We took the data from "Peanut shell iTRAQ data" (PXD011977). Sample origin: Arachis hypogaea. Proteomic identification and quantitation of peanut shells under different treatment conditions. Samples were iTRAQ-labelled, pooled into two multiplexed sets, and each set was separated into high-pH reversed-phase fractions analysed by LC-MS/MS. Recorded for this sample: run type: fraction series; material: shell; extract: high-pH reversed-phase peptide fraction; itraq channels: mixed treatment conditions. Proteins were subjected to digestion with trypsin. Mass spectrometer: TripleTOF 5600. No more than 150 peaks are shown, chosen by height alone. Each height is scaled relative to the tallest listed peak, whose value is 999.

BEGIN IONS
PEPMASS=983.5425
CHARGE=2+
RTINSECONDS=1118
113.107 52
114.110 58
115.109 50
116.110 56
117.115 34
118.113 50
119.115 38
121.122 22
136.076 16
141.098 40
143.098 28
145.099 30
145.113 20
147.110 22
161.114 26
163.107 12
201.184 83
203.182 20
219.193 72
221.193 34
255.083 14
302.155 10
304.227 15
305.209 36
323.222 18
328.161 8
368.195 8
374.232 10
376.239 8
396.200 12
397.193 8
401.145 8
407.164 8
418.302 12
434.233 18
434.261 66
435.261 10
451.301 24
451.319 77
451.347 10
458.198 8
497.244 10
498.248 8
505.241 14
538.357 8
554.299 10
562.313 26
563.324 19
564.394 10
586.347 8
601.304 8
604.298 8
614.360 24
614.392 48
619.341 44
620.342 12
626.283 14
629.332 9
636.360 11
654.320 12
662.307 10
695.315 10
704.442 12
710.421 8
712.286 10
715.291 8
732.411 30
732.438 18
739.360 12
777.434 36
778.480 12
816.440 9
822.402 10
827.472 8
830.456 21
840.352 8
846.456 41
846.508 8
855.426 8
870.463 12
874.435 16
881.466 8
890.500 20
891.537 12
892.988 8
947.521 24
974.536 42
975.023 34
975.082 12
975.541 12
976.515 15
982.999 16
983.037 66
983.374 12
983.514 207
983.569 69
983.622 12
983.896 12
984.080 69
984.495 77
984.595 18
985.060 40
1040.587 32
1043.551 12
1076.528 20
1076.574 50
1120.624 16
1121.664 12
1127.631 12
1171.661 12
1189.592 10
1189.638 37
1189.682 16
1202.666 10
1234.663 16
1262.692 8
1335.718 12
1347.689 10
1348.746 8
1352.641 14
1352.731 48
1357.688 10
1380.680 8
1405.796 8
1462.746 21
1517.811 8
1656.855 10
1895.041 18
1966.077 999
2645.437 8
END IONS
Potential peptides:
- (+304.21)-EQGLNTELYYK(+304.21) (99%)
Calculated mass: 1965.0669 Da; Precursor error: +1.8 ppm; Precursor neutral mass: 1965.070 Da; Residues whose order the peaks leave open: none
Peaks accounted for: 113.107 reporter ion, 114.110 reporter ion, 115.109 reporter ion, 116.110 reporter ion, 117.115 reporter ion, 118.113 reporter ion, 119.115 reporter ion, 121.122 reporter ion, 136.076 Y immonium, 434.261 b1, 435.261 b1 13C, 451.319 y1, 562.313 b2, 614.392 y2, 619.341 b3, 620.342 b3 13C, 732.411 b4, 777.434 y3, 846.456 b5, 947.521 b6, 974.536 prec-H2O++, 975.023 prec-NH3++, 1076.574 b7, 1120.624 y6, 1189.638 b8, 1234.663 y7, 1966.077 prec